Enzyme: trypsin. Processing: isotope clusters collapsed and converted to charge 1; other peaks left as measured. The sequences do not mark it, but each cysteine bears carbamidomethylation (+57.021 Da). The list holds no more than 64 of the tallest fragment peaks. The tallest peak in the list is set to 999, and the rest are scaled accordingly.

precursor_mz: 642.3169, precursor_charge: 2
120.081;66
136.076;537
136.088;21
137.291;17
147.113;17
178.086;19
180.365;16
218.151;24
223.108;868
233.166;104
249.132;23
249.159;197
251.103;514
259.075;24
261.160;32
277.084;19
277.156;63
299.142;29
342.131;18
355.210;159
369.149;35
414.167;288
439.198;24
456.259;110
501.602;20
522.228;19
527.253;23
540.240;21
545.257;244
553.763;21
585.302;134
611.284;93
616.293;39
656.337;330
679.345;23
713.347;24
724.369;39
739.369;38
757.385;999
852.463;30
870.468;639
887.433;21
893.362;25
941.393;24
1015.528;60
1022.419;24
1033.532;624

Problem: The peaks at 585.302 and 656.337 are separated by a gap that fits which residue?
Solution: The peaks are 71.035 apart, matching alanine (A) with residue mass 71.037.

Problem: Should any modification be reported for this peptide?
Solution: No reportable modification.

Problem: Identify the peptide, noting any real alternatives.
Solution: SYYLTAETHAK [0.99]

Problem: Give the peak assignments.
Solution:
  147.113 y1
  218.151 y2
  355.210 y3
  456.259 y4
  585.302 y5
  656.337 y6
  757.385 y7
  870.468 y8
  1033.532 y9
  251.103 b2
  414.167 b3
  527.253 b4
  739.369 y7-H2O
  852.463 y8-H2O
  1015.528 y9-H2O
  223.108 a2
  249.159 internal YL-CO
  277.156 internal YL
  439.198 internal AETH
  136.076 imm Y

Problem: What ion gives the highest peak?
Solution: Identity of m/z 757.385: y7 - the last 7 residues (TAETHAK), charge 1+.

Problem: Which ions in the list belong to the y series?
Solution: y1, y2, y3, y4, y5, y6, y7, y8 and y9.

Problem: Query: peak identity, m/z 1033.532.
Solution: m/z: 1033.532 | Ion: y9 | Description: the last 9 residues (YLTAETHAK), charge 1+

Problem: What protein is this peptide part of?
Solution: Pyrimidodiazepine synthase-like (LOC113501099, A0A7E5WB72, Trichoplusia ni), residues 214 to 224.